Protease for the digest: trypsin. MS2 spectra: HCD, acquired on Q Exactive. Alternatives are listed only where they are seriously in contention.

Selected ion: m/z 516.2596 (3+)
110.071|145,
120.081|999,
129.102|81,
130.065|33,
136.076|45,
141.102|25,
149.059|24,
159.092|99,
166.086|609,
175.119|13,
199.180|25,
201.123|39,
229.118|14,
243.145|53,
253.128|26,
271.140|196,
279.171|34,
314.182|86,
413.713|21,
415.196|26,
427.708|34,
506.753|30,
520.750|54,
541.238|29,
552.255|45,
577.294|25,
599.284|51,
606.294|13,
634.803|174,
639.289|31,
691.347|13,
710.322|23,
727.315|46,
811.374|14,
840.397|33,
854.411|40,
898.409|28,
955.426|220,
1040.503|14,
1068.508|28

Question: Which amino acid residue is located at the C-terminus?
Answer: F, that is, phenylalanine.

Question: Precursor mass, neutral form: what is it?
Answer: By the relation M = (m/z − 1.00728) × 3, M is 1545.757 Da.

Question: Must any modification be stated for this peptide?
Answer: The answer is yes: a diglycine remnant of ubiquitin on K2.

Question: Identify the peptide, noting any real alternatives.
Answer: AK[GG]GSTASHWLDLF
Reliability: 0.99
Not ruled out: nothing close

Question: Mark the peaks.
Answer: 110.07 [immonium H]; 120.08 [immonium F]; 159.09 [immonium W]; 166.09 [y1]; 201.12 [LD-CO internal]; 229.12 [LD internal]; 271.14 [b5-H2O(2+)]; 279.17 [y2]; 314.18 [b2]; 415.20 [WLD internal]; 427.71 [b8(2+)]; 520.75 [b9(2+)]; 552.26 [HWLD internal]; 577.29 [b10(2+)]; 634.80 [b11(2+)]; 691.35 [b12(2+)]; 854.41 [b8]

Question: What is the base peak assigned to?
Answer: Peak m/z 120.081 -> immonium F: the immonium ion of phenylalanine.

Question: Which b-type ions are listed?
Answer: b2, b8, b9, b10, b11 and b12.

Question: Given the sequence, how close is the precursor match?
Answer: m/z (calc) = 516.2598; error = -0.4 ppm.

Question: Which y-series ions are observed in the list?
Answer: y1 and y2.